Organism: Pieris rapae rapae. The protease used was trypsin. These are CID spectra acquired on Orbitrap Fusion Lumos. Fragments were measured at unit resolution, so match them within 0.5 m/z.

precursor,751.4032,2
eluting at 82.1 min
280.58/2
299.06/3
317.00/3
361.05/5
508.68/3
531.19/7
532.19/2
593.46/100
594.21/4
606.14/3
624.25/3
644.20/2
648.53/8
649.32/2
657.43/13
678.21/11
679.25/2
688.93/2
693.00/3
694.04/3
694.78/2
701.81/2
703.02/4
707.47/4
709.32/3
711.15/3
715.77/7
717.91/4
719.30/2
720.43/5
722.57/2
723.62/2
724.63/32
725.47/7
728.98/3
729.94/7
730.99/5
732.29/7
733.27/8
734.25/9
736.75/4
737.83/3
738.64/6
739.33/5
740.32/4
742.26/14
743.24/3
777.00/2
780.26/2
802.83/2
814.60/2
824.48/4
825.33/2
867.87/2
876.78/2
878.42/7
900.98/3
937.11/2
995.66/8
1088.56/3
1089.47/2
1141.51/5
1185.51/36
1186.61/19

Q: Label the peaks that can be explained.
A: y3 at 361.05, y5 at 531.19, y6 at 678.21, y8 at 878.42, y10 at 1088.56, y11 at 1185.51, y11^2 at 593.46, y12^2 at 657.43, b3 at 317.00, b6 at 624.25, b8 at 824.48, b11 at 1141.51, y12-H2O^2 at 648.53, b3-H2O at 299.06, b6-H2O at 606.14, p-H2O^2 at 742.26, y5+i at 532.19, y6+i at 679.25, b8+i at 825.33, y10+i at 1089.47, y11+i at 1186.61

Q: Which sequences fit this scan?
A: STQPPISIFGIEGR [high]